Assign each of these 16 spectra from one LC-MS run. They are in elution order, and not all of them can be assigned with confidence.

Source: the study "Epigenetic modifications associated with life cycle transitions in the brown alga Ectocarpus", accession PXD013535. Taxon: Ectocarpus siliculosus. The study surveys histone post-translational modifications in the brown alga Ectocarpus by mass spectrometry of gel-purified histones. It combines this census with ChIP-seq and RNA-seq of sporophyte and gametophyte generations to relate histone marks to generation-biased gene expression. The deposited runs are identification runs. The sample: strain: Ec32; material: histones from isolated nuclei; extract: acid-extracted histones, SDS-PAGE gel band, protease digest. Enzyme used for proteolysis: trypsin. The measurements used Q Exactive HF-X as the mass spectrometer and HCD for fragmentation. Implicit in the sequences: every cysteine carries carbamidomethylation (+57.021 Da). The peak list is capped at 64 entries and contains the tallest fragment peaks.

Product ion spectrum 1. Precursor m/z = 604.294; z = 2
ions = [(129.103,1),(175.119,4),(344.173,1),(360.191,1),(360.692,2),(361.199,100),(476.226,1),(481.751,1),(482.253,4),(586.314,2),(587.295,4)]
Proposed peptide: DSSSGIEKEQK
P(correct): 60%
Annotation: 129.103 (y1-H2O)

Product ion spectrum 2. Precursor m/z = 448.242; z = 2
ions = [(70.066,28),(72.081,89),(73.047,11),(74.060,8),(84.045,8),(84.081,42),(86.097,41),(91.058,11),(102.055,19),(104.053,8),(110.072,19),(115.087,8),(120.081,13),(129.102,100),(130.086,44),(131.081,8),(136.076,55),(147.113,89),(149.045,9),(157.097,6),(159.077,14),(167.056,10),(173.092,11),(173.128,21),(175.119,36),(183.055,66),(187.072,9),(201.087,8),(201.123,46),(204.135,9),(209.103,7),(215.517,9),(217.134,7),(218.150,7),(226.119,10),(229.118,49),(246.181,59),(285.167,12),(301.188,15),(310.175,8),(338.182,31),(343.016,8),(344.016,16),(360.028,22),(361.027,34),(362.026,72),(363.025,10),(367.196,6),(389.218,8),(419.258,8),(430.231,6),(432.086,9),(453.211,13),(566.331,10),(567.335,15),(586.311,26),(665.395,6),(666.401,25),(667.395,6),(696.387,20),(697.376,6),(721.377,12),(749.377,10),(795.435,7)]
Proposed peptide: RQPFGYK
P(correct): 98%
Annotation: 129.102 (y1-H2O) | 147.113 (y1) | 136.076 (Imm-Y) | 130.086 (y1-NH3) | 84.081 (Imm-K-NH3) | 70.066 (Imm-P) | 586.311 (b5) | 120.081 (Imm-F) | 285.167 (b2) | 721.377 (a6) | 749.377 (b6) | 310.175 (y2) | 84.045 (Imm-Q-NH3) | 367.196 (y3)

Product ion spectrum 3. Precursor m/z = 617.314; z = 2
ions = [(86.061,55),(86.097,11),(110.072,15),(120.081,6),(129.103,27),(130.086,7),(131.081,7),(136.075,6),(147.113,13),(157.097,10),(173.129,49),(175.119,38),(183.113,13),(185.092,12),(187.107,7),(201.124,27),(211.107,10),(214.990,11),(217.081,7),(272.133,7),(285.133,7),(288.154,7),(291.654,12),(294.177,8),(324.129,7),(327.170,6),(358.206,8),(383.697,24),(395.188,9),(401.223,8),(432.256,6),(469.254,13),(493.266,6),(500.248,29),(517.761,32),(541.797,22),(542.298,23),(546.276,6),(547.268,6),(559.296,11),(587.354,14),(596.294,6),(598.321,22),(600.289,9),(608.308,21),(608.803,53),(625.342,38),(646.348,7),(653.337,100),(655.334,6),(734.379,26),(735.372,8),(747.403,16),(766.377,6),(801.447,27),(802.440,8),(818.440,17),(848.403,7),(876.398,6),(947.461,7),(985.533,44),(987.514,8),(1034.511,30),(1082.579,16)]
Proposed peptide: RDLDAVAGSSSR
P(correct): 90%
Annotation: 653.337 (b6-NH3) | 608.803 (p-NH3^2) | 175.119 (y1) | 500.248 (b4) | 734.379 (y8) | 608.308 (p-H2O^2) | 86.097 (Imm-L/I) | 272.133 (b2) | 327.170 (b6-NH3^2)

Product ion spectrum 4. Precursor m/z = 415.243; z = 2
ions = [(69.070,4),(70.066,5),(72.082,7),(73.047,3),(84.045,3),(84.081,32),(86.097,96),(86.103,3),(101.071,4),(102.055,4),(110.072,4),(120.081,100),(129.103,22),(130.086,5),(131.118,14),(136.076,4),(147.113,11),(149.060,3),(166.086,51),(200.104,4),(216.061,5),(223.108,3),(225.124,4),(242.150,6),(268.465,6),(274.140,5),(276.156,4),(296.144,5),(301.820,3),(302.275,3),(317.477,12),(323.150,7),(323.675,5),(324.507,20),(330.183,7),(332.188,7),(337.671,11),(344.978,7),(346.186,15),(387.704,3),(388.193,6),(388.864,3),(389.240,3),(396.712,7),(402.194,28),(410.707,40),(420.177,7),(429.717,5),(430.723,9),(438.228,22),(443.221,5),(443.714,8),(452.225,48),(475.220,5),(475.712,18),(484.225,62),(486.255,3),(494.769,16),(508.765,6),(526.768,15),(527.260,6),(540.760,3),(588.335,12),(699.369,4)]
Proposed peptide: LQAIQEK
P(correct): 70%
Annotation: 86.097 (Imm-L/I) | 84.081 (Imm-K-NH3) | 129.103 (y1-H2O) | 588.335 (y5) | 147.113 (y1) | 242.150 (b2) | 130.086 (y1-NH3) | 102.055 (Imm-E) | 101.071 (Imm-Q) | 276.156 (y2) | 699.369 (y6-NH3) | 225.124 (b2-NH3) | 84.045 (Imm-E-H2O)

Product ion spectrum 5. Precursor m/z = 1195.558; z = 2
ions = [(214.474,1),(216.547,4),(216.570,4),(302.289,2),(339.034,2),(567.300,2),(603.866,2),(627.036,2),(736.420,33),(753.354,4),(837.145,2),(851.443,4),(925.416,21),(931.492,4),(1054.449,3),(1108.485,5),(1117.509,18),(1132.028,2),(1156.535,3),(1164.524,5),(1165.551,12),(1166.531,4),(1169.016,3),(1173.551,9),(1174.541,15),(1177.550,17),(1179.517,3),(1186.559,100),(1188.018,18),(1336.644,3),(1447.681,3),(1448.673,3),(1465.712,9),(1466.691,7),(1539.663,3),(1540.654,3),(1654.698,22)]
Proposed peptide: AGGAPGRGEGDESTPAEDGGPPRPR
P(correct): 90%
Annotation: 1186.559 (p-H2O^2) | 736.420 (y7) | 1654.698 (b18) | 925.416 (b11) | 1465.712 (y14) | 1108.485 (b24^2) | 851.443 (y8) | 753.354 (b9) | 1448.673 (y14-NH3) | 1447.681 (y14-H2O) | 1054.449 (b12) | 1336.644 (y13) | 1540.654 (b17 iso1) | 1539.663 (b17) | 567.300 (b7)

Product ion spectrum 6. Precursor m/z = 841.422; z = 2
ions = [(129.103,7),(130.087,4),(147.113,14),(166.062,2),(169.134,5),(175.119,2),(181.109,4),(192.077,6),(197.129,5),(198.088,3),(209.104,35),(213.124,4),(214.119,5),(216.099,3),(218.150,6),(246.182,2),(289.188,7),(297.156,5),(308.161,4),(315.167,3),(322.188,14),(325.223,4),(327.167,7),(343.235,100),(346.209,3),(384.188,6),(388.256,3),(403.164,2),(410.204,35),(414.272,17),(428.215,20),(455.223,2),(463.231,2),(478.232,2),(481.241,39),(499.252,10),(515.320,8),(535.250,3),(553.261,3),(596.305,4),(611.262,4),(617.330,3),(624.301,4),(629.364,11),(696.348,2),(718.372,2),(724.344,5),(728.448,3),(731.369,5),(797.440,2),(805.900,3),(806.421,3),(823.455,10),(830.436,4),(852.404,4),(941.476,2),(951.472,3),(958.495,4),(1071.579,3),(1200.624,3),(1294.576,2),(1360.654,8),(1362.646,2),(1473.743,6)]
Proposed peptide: AHICEIQVNGGDVAAK
P(correct): 99%
Annotation: 209.104 (b2) | 322.188 (b3) | 147.113 (y1) | 1360.654 (y13) | 129.103 (y1-H2O) | 289.188 (y3) | 218.150 (y2) | 1473.743 (y14) | 731.369 (y8) | 724.344 (b6) | 611.262 (b5) | 181.109 (a2) | 958.495 (y10) | 830.436 (y9) | 852.404 (b7) | 130.087 (y1-NH3) | 805.900 (y15^2) | 388.256 (y4) | 951.472 (b8) | 1071.579 (y11) | 553.261 (b10-NH3^2) | 1200.624 (y12) | 617.330 (y7) | 941.476 (y10-NH3) | 403.164 (internal ICE) | 1294.576 (b12) | 696.348 (a6)

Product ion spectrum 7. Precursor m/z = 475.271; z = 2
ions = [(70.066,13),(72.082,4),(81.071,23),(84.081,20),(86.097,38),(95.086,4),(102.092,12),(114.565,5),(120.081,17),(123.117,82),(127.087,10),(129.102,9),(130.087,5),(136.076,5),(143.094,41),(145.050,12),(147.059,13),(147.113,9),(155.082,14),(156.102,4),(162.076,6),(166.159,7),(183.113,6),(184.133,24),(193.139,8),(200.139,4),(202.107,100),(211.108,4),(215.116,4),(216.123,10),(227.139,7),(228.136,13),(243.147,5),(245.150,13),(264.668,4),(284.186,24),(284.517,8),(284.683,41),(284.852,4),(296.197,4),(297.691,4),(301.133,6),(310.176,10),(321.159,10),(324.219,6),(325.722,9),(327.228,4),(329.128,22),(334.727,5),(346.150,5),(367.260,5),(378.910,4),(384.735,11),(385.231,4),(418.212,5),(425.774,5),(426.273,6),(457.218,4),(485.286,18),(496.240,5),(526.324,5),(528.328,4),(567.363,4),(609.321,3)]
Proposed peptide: LNLLADYK
P(correct): 90%
Annotation: 86.097 (Imm-L/I) | 84.081 (Imm-K-NH3) | 228.136 (b2) | 310.176 (y2) | 129.102 (y1-H2O) | 147.113 (y1) | 136.076 (Imm-Y) | 130.087 (y1-NH3) | 496.240 (y4) | 200.139 (a2) | 211.108 (b2-NH3) | 609.321 (y5)

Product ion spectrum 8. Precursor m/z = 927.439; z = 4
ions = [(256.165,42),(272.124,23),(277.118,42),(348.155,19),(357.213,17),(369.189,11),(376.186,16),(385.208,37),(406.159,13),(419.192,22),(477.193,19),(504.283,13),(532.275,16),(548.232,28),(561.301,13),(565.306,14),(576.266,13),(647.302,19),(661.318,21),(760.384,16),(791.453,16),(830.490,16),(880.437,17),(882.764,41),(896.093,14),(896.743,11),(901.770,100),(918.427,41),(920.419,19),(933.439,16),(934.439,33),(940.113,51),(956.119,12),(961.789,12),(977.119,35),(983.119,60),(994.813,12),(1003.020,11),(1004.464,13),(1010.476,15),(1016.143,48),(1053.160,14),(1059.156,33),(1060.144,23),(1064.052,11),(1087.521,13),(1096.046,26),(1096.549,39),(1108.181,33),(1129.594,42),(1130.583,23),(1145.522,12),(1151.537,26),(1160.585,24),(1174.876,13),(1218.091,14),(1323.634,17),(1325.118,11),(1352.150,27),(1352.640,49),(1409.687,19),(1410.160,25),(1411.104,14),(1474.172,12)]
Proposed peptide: IAAEFEVEDGPNDEGEM(ox)FERPAKPSDRIPGPYK
P(correct): 99%
Annotation: 901.770 (y24^3) | 983.119 (y26^3) | 940.113 (y25^3) | 1352.640 (y24^2 iso1) | 1016.143 (y27^3) | 277.118 (internal EF) | 256.165 (b3) | 1129.594 (y10) | 882.764 (y23^3) | 1096.549 (y19^2 iso1) | 385.208 (b4) | 1108.181 (y29^3) | 1059.156 (y28^3) | 1352.150 (y24^2) | 1096.046 (y19^2) | 1160.585 (y20^2) | 272.124 (internal AAE) | 419.192 (internal AAEF) | 661.318 (b6) | 348.155 (internal AEF) | 1323.634 (y23^2) | 357.213 (a4) | 532.275 (b5) | 760.384 (b7) | 830.490 (y7) | 376.186 (internal FEV) | 791.453 (y14^2) | 565.306 (y10^2) | 1218.091 (y21^2) | 406.159 (internal EFE) | 1087.521 (y19-NH3^2) | 1004.464 (b9) | 1174.876 (y31^3) | 504.283 (a5) | 561.301 (y5) | 1474.172 (y26^2) | 1064.052 (y19-CH4SO^2) | 1003.020 (y17^2)

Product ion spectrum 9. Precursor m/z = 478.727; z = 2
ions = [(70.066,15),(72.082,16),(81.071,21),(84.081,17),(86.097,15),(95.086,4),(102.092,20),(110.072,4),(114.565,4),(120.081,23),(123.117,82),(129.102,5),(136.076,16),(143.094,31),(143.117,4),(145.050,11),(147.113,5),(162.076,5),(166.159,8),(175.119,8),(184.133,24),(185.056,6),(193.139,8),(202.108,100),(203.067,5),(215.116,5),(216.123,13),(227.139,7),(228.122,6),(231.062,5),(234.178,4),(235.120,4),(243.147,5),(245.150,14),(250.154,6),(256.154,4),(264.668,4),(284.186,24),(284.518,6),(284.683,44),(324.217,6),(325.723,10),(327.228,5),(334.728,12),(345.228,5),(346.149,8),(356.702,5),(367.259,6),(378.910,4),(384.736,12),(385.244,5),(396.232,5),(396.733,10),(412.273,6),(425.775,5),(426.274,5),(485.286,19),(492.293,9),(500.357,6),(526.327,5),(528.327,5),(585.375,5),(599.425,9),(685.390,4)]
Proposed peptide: DDSFFVAR
P(correct): 90%
Annotation: 120.081 (Imm-F) | 72.082 (Imm-V) | 492.293 (y4) | 175.119 (y1) | 231.062 (b2) | 203.067 (a2) | 345.228 (y3)

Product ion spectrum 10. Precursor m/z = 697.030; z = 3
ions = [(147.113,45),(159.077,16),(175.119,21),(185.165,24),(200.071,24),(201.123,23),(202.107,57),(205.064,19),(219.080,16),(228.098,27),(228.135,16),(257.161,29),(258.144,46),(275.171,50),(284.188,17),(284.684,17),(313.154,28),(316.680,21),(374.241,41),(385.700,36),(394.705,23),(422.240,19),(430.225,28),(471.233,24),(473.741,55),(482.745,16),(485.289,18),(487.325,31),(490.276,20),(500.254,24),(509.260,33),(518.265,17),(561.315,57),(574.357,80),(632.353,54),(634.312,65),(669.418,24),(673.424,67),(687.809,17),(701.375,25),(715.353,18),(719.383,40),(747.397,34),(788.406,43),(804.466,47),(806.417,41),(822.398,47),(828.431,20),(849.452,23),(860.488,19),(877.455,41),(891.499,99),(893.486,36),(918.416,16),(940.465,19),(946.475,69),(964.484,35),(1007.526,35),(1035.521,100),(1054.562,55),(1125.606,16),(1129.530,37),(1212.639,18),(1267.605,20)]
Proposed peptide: RGYLAASSASAYSMVSLVQK
P(correct): 99%
Annotation: 1035.521 (b11) | 891.499 (y8) | 574.357 (y5) | 946.475 (b10-H2O) | 673.424 (y6) | 634.312 (b13-H2O^2) | 561.315 (b5) | 473.741 (b10-H2O^2) | 1054.562 (y9) | 632.353 (b6) | 275.171 (y2) | 804.466 (y7) | 258.144 (y2-NH3) | 147.113 (y1) | 788.406 (b8-H2O) | 806.417 (b8) | 374.241 (y3) | 877.455 (b9) | 719.383 (b7) | 964.484 (b10) | 1007.526 (a11) | 509.260 (b11-H2O^2) | 487.325 (y4) | 257.161 (y2-H2O) | 430.225 (b9-H2O^2) | 701.375 (b7-H2O) | 394.705 (b8-H2O^2) | 201.123 (internal SL) | 316.680 (b6^2) | 490.276 (b4) | 1267.605 (b13-H2O) | 1212.639 (y11) | 518.265 (b11^2) | 1125.606 (y10) | 228.135 (internal VQ) | 219.080 (internal SM) | 482.745 (b10^2) | 159.077 (internal AS)

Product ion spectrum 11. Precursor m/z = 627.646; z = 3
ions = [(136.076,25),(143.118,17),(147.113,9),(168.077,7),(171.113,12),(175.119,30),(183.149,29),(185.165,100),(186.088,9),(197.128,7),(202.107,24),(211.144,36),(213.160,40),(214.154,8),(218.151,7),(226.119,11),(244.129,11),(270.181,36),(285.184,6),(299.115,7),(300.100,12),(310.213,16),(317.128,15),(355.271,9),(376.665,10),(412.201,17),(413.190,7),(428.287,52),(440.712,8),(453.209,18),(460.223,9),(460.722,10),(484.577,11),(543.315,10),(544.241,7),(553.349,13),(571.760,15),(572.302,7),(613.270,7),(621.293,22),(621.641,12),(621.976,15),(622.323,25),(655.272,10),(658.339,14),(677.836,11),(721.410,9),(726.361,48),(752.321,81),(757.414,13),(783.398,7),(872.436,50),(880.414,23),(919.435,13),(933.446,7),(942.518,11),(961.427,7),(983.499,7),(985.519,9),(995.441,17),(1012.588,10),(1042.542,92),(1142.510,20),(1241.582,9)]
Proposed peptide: QGMLPLVFDKPSDYDR
P(correct): 99%
Annotation: 752.321 (y6) | 726.361 (y12^2) | 175.119 (y1) | 136.076 (Imm-Y) | 880.414 (y7) | 621.293 (y10^2) | 1142.510 (y9) | 453.209 (y3) | 412.201 (b4-H2O) | 995.441 (y8) | 310.213 (internal PLV) | 621.976 (p-NH3^3) | 317.128 (b3) | 571.760 (y9^2) | 621.641 (p-H2O^3) | 300.100 (b3-NH3) | 677.836 (y11^2) | 655.272 (y5) | 376.665 (y6^2) | 721.410 (b7-H2O) | 1241.582 (y10) | 186.088 (b2) | 440.712 (y7^2) | 413.190 (b4-NH3) | 168.077 (b2-H2O) | 983.499 (b9-H2O) | 299.115 (b3-H2O)
Likely co-fragmented peptide: VIGIDVDDPLAK (2+, m/z 627.85): 147.113 (y1) | 213.160 (b2) | 218.151 (y2) | 270.181 (b3) | 428.287 (y4) | 543.315 (y5) | 658.339 (y6) | 757.414 (y7) | 872.436 (y8) | 985.519 (y9) | 1042.542 (y10)

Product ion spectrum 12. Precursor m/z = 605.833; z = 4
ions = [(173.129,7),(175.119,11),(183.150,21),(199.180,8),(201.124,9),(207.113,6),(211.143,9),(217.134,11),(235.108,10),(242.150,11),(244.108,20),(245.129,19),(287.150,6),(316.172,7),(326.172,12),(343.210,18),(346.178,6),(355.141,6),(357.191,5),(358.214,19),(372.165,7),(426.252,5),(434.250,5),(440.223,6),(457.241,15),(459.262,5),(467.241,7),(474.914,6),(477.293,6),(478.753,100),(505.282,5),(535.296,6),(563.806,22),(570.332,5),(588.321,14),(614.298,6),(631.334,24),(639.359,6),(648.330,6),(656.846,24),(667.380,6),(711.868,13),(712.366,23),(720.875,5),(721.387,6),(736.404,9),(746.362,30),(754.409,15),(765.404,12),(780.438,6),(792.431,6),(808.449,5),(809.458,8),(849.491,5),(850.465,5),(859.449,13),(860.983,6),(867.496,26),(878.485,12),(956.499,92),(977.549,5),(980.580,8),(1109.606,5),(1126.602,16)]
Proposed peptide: VNKDPISLLQWGLPIDCKPAR
P(correct): 99%
Annotation: 478.753 (y8^2) | 956.499 (y8) | 746.362 (y6) | 867.496 (b8) | 656.846 (y11^2) | 631.334 (y5) | 712.366 (y12-NH3^2) | 563.806 (y10^2) | 183.150 (internal PI-CO) | 244.108 (internal WG) | 343.210 (y3) | 1126.602 (y10) | 754.409 (b7) | 457.241 (b4) | 859.449 (y7) | 711.868 (y12-H2O^2) | 326.172 (internal DPI) | 175.119 (y1) | 242.150 (internal LQ) | 201.124 (internal IS) | 736.404 (y19^3) | 211.143 (internal PI) | 980.580 (b9) | 372.165 (internal QWG) | 316.172 (y5^2) | 173.129 (internal IS-CO) | 648.330 (y11-NH3^2) | 614.298 (internal PIDCK) | 667.380 (b6) | 535.296 (y9^2) | 849.491 (b8-H2O) | 357.191 (internal WGL) | 720.875 (y12^2) | 850.465 (b8-NH3) | 434.250 (b8^2)

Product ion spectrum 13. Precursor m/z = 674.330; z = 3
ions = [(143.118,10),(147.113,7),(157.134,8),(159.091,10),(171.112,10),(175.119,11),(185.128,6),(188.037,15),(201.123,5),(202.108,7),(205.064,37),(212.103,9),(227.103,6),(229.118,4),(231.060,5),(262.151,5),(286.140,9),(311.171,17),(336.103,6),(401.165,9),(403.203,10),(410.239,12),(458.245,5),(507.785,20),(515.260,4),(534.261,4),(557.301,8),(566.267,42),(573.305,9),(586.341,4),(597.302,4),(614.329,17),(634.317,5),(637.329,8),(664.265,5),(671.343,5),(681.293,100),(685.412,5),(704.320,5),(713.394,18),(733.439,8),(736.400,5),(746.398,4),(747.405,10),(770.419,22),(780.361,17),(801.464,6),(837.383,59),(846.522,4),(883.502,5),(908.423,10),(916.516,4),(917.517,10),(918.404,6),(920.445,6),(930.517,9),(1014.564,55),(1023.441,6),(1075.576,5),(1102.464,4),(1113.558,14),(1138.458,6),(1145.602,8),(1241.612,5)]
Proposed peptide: VPNVFGVGLDDAGVDYNNR
P(correct): 99%
Annotation: 681.293 (y5) | 837.383 (y7) | 566.267 (y4) | 770.419 (b8) | 713.394 (b7) | 311.171 (b3) | 780.361 (y6) | 614.329 (b6) | 1113.558 (b11) | 410.239 (b4) | 175.119 (y1) | 171.112 (internal GL) | 403.203 (y3) | 908.423 (y8) | 143.118 (internal GL-CO) | 401.165 (internal GLDD) | 286.140 (internal GLD) | 212.103 (internal PN) | 557.301 (b5) | 202.108 (y3^2) | 1023.441 (y9) | 201.123 (internal LD-CO) | 1241.612 (b13) | 664.265 (y5-NH3) | 883.502 (b9) | 231.060 (internal DD) | 704.320 (y13^2) | 229.118 (internal LD) | 515.260 (internal PNVFG) | 597.302 (b6-NH3)

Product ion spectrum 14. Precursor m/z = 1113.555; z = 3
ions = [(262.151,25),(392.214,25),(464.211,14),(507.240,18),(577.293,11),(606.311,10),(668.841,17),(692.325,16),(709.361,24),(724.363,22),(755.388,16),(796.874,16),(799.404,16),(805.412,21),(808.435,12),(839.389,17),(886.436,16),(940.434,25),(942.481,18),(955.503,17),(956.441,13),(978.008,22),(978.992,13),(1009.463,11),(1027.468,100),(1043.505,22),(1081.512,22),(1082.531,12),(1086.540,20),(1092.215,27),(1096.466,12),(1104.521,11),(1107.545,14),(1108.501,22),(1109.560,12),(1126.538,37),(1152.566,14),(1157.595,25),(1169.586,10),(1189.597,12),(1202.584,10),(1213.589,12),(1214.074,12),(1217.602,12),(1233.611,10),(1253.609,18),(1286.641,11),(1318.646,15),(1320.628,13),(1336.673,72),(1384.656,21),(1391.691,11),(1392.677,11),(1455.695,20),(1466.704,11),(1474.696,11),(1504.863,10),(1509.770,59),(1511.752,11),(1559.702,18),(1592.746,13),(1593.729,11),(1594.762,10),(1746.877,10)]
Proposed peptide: VINDNFGIKEALMTTVHAMTATQM(ox)VVDGTSK
P(correct): 90%
Annotation: 1092.215 (p-CH4SO^3) | 392.214 (y4) | 1081.512 (y10) | 978.008 (b18^2) | 1384.656 (y13) | 1455.695 (y14) | 1253.609 (y12) | 507.240 (y5) | 942.481 (b17^2) | 796.874 (y15^2) | 1318.646 (y25^2) | 1152.566 (y11) | 1107.545 (p-H2O^3) | 1592.746 (y15) | 1391.691 (y14-CH4SO) | 1233.611 (y23^2) | 606.311 (y6) | 1746.877 (b16)

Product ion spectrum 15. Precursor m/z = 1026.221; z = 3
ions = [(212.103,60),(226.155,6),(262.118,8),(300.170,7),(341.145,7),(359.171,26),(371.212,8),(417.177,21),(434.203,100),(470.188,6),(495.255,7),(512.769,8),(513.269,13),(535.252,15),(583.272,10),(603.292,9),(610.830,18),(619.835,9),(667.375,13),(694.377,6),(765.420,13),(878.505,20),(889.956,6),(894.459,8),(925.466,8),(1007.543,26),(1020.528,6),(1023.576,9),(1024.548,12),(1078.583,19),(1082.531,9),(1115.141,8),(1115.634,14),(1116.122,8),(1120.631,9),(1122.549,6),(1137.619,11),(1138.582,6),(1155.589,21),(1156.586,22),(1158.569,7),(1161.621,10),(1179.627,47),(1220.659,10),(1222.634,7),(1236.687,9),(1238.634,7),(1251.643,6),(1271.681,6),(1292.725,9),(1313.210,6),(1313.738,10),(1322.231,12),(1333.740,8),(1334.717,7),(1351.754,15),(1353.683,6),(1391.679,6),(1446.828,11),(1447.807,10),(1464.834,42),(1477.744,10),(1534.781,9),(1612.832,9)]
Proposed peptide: EGPKTPLSDVITILPPKEEIALEATPNFG
P(correct): 90%
Annotation: 434.203 (y4) | 212.103 (internal PN) | 1464.834 (b14) | 359.171 (internal PNF) | 417.177 (y4-NH3) | 610.830 (b12-H2O^2) | 1351.754 (b13) | 535.252 (y5) | 1115.634 (b21^2 iso1) | 667.375 (b13-H2O^2) | 513.269 (b5) | 1024.548 (b10) | 1322.231 (b25^2) | 1446.828 (b14-H2O) | 1137.619 (b11) | 1447.807 (b14-NH3) | 1220.659 (b12-H2O) | 1313.738 (b25-NH3^2) | 619.835 (b12^2) | 1612.832 (y15) | 925.466 (b9) | 1115.141 (b21^2) | 1333.740 (b13-H2O) | 262.118 (internal NF) | 512.769 (b10^2) | 495.255 (b5-H2O) | 1334.717 (b13-NH3) | 226.155 (internal PK) | 694.377 (internal PPKEEI) | 1313.210 (b25-H2O^2)

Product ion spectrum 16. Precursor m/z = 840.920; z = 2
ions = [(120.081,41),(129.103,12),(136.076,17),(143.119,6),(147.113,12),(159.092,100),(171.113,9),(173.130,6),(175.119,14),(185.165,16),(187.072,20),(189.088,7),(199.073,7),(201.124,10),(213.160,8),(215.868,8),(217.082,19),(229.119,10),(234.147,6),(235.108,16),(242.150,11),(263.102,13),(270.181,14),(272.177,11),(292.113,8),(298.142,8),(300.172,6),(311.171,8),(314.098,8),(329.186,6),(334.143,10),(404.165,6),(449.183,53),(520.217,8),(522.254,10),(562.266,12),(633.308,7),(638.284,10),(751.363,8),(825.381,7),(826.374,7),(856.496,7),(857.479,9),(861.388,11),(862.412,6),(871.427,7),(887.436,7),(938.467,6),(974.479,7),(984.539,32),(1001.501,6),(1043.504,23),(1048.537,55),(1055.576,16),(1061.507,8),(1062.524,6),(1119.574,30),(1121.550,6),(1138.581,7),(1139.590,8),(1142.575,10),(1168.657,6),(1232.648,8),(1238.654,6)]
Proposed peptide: DFWIAPSILSADM(ox)AK
P(correct): 99%
Annotation: 159.092 (Imm-W) | 1048.537 (y10) | 449.183 (b3) | 120.081 (Imm-F) | 984.539 (y10-CH4SO) | 1119.574 (y11) | 187.072 (internal AD) | 1055.576 (y11-CH4SO) | 235.108 (a2) | 263.102 (b2) | 129.103 (y1-H2O) | 147.113 (y1) | 562.266 (b4) | 272.177 (internal WI-CO) | 638.284 (y6) | 201.124 (y2-NH3) | 751.363 (y7) | 1232.648 (y12) | 633.308 (b5) | 1168.657 (y12-CH4SO) | 300.172 (internal WI)